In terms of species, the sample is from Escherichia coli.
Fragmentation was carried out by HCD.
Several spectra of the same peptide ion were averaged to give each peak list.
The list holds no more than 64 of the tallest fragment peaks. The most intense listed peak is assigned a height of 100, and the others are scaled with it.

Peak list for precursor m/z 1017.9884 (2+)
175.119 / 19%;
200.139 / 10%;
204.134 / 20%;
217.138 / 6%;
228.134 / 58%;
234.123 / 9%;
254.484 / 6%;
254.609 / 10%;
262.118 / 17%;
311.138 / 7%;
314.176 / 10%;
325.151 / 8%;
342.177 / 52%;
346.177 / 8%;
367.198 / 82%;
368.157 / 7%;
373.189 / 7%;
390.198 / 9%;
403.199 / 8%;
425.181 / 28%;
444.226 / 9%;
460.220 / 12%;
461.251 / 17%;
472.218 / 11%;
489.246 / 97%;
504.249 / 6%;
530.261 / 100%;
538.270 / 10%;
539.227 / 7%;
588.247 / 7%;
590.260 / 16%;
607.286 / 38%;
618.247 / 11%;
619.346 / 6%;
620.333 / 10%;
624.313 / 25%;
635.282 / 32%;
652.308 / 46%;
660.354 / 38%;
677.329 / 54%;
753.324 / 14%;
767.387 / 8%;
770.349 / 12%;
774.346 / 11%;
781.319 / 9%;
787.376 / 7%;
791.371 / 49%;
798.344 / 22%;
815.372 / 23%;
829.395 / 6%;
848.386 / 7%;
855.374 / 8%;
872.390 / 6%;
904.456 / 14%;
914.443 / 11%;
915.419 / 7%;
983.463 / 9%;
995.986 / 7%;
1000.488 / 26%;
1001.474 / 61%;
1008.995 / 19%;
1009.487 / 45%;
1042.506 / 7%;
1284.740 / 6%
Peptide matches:
#1 MIQEQTMLN(+0.98)VADNSGARR (prob. 55%)
Interpreted peaks: y1 +R (175.119), y6 (660.354), y14(2+) (767.387), b3 +MIQ (373.189), y8-NH3 (829.395), y10-H2O (1042.506), a2 (217.138), p-H2O(2+) (1008.995), p-NH3(2+) (1009.487)